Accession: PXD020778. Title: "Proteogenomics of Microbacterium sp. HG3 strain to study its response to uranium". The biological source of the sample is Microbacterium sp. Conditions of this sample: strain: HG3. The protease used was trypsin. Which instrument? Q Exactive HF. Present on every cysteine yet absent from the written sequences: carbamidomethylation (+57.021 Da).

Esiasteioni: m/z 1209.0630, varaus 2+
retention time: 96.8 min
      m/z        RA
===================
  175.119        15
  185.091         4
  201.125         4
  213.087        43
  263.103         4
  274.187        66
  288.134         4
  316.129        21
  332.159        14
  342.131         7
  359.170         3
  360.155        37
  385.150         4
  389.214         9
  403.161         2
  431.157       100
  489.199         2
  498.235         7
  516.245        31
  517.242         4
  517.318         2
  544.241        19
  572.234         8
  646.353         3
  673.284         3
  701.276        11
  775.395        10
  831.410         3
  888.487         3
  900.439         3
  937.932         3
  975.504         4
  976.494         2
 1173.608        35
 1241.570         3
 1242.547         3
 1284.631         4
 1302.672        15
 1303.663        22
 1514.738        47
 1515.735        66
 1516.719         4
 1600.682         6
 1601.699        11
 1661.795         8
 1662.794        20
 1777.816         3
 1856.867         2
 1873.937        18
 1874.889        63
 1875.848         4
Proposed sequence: (-17.03)-QGFDIPDFPDEPTSLEEKDVR - very high
Modifications: cyclisation to pyroglutamate on the N-terminus
Precursor mass error: +1.8 ppm
Matched intensity: 73%
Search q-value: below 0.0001
Fragment ions: 175.119 y1; 274.187 y2; 389.214 y3; 646.353 y5; 775.395 y6; 888.487 y7; 975.504 y8; 1173.608 y10; 1514.738 y13; 1661.795 y14; 831.410 y14(2+); 316.129 b3; 431.157 b4; 544.241 b5; 1284.631 y11-18; 1856.867 y16-17; 288.134 a3; 403.161 a4; 516.245 a5; 185.091 internal-PD-28; 201.125 internal-SL; 213.087 internal-PD; 263.103 internal-FD; 342.131 internal-PDE; 360.155 internal-PDF; 489.199 internal-FPDE; 572.234 internal-PDFPD; 701.276 internal-PDFPDE; 1515.735 y13 13C